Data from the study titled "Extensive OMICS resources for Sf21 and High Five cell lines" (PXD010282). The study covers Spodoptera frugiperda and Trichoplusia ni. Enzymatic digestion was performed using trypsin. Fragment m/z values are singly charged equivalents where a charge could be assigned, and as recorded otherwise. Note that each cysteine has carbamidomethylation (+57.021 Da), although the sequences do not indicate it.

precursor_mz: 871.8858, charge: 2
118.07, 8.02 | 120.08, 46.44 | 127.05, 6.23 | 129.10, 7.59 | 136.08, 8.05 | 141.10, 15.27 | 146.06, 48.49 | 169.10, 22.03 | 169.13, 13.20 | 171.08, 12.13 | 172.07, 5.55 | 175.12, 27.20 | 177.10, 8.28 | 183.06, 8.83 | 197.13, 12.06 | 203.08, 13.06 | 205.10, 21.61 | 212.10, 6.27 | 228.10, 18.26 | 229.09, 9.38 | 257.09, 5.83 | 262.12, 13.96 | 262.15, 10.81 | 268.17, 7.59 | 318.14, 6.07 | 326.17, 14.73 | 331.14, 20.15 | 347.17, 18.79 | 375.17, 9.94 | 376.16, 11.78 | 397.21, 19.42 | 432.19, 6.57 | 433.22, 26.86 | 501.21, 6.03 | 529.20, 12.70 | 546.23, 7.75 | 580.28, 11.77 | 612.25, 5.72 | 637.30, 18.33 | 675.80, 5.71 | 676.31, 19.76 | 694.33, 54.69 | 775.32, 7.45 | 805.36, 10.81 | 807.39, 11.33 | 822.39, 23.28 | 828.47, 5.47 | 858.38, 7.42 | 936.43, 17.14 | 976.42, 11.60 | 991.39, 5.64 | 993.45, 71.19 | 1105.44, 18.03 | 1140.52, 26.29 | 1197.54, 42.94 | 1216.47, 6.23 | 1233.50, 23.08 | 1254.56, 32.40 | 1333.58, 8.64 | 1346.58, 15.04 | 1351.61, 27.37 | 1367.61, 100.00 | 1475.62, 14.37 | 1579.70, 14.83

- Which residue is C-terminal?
  Arginine (R)

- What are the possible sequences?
  1. APVEIQNSEYCNYR: strong

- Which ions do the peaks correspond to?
  136.08	Imm-Y
141.10	a2
169.10	b2
175.12	y1
268.17	b3
397.21	b4
612.25	y4
775.32	y5
991.39	y7
1105.44	y8
1216.47	y9-NH3
1233.50	y9
1346.58	y10
1475.62	y11

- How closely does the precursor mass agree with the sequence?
  Computed m/z 871.8938, giving -9.1 ppm error.

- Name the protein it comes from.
  Adenylosuccinate lyase (LOC118264822, A0A9R0EGT9, Spodoptera frugiperda), residues 6 to 19; number of other genes with the same peptide: 2.

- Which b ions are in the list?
  b2, b3 and b4.